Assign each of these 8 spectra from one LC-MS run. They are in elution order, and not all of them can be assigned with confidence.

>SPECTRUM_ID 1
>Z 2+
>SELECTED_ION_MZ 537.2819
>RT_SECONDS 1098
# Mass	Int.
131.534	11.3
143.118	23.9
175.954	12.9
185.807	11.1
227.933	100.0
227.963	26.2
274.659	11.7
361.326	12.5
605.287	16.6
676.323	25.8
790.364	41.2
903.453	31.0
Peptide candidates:
  AVLNAC[Propionamide]QQR	70%
Labelled peaks: 143.118 -> a2, 605.287 -> y4, 676.323 -> y5, 790.364 -> y6, 903.453 -> y7

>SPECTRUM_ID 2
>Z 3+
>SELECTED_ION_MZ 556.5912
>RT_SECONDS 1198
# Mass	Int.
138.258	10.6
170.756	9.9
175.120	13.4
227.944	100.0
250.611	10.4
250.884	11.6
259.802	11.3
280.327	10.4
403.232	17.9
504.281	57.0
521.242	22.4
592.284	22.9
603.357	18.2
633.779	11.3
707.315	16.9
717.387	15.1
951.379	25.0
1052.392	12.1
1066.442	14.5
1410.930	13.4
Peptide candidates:
  RYNSADEDNVTQ[Deamidated]VR	95%
Elemental formula: C67H106N22O28 | Calculated monoisotopic mass: 1666.7547 Da
Labelled peaks: 175.120 -> y1, 403.232 -> y3, 504.281 -> y4, 521.242 -> b4, 592.284 -> b5, 603.357 -> y5, 707.315 -> b6, 717.387 -> y6, 951.379 -> b8

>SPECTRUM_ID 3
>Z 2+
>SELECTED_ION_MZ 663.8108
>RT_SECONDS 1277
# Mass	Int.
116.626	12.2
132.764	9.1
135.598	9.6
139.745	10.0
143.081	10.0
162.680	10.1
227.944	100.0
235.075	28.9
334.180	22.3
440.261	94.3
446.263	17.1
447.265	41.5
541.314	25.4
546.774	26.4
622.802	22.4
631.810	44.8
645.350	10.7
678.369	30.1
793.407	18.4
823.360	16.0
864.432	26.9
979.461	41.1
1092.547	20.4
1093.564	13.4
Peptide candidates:
  SM[Oxidation]LDADHTPPAR	99%
Elemental formula: C54H87N17O20S | Calculated monoisotopic mass: 1325.6034 Da
Labelled peaks: 235.075 -> b2, 440.261 -> y4, 541.314 -> y5, 546.774 -> y10++, 631.810 -> parent-CH4SO++, 678.369 -> y6, 823.360 -> b8-CH4SO, 864.432 -> y8, 979.461 -> y9, 1092.547 -> y10

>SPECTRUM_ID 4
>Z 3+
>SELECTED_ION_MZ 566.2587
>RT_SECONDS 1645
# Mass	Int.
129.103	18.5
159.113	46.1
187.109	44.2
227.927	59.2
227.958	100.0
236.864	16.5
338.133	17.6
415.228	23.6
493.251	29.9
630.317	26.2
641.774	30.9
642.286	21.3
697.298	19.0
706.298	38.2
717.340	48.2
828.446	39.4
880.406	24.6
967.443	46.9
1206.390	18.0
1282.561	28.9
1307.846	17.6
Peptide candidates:
  VSVEGEESYSHW[Trp->Kynurenin]QR	85%
Elemental formula: C72H105N21O27 | Calculated monoisotopic mass: 1695.7489 Da
Labelled peaks: 159.113 -> a2, 187.109 -> b2, 338.133 -> int SYS, 493.251 -> y3, 630.317 -> y4, 641.774 -> y10++, 697.298 -> y11-H2O++, 706.298 -> y11++, 717.340 -> y5, 880.406 -> y6, 967.443 -> y7, 1282.561 -> y10

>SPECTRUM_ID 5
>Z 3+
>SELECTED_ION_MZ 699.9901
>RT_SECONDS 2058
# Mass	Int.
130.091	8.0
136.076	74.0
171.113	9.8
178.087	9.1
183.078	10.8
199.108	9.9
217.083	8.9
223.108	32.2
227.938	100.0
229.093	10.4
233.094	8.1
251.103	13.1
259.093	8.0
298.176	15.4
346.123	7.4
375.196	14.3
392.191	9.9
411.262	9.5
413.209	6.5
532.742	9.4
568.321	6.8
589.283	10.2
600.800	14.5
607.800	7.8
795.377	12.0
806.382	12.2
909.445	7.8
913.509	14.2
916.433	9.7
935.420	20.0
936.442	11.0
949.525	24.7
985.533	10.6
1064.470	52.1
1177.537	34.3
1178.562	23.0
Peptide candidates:
  YSEEANNLIEEC[Carbamidomethyl]E[Methyl]KAER	20%
  YSEEANNLIEEC[Carbamidomethyl]EK[Methyl]AER	15%
Labelled peaks (first sequence): 136.076 -> Imm-Y, 217.083 -> int SE, 223.108 -> a2, 229.093 -> int NN, 233.094 -> b2-H2O, 251.103 -> b2, 259.093 -> int EE, 346.123 -> int SEE, 375.196 -> y3, 532.742 -> y8++, 589.283 -> y9++, 795.377 -> y13++, 806.382 -> y6, 935.420 -> y7, 1064.470 -> y8, 1177.537 -> y9

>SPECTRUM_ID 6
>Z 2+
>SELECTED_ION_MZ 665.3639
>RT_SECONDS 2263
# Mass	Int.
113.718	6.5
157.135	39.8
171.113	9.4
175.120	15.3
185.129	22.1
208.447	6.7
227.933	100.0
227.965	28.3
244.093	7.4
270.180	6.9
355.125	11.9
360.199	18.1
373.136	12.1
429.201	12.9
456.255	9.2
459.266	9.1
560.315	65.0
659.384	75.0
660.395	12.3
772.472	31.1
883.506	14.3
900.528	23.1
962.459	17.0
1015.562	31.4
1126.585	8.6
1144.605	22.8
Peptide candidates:
  ALEDQLVTVGQR via the M+1 peak	99%
Elemental formula: C56H97N17O20 | Calculated monoisotopic mass: 1327.7096 Da
Labelled peaks: 157.135 -> a2, 175.120 -> y1, 185.129 -> b2, 244.093 -> int DQ, 355.125 -> int EDQ-H2O, 360.199 -> y3, 373.136 -> int EDQ, 429.201 -> b4, 459.266 -> y4, 560.315 -> y5, 659.384 -> y6, 772.472 -> y7, 883.506 -> y8-NH3, 900.528 -> y8, 1015.562 -> y9, 1126.585 -> y10-H2O, 1144.605 -> y10

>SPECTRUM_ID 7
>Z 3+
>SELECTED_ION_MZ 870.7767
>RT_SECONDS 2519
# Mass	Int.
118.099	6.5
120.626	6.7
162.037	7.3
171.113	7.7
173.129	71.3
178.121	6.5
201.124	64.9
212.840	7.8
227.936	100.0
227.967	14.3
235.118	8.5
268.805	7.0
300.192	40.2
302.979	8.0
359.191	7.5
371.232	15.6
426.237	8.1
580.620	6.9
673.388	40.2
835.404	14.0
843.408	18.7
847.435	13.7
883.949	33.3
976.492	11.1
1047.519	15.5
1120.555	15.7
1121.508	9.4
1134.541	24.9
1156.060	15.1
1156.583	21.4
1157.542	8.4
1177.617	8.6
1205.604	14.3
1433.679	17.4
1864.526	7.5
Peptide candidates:
  SIVASDSLAPHVDAISAEC[Propionamide]PSLQTK	40%
Labelled peaks: 171.113 -> int VA, 173.129 -> a2, 201.124 -> b2, 235.118 -> int PH, 300.192 -> b3, 359.191 -> y3-NH3, 371.232 -> b4, 426.237 -> int PSLQ, 673.388 -> y6, 835.404 -> y15++, 847.435 -> y7, 883.949 -> y16++, 976.492 -> y8, 1047.519 -> y9, 1120.555 -> y21++, 1134.541 -> y10, 1156.060 -> y22++, 1177.617 -> b12, 1205.604 -> y23++, 1433.679 -> y13

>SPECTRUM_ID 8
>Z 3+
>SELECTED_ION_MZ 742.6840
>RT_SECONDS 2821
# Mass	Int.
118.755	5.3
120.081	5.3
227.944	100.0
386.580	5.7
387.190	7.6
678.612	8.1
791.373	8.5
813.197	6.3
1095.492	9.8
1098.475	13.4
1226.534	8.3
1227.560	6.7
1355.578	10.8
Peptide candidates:
  M[Oxidation]GPTELLIEMEDW[Dioxidation]KGDSVK	35%
Labelled peaks: 791.373 -> y13++, 1095.492 -> y9, 1226.534 -> y10, 1355.578 -> y11

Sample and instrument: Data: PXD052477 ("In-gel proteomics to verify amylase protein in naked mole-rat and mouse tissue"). Species in the dataset: Mus musculus and Heterocephalus glaber. Recorded for this sample: extract: in-gel tryptic digest. Enzyme used for proteolysis: trypsin. Instrument: Orbitrap Exploris 480; fragmentation: HCD.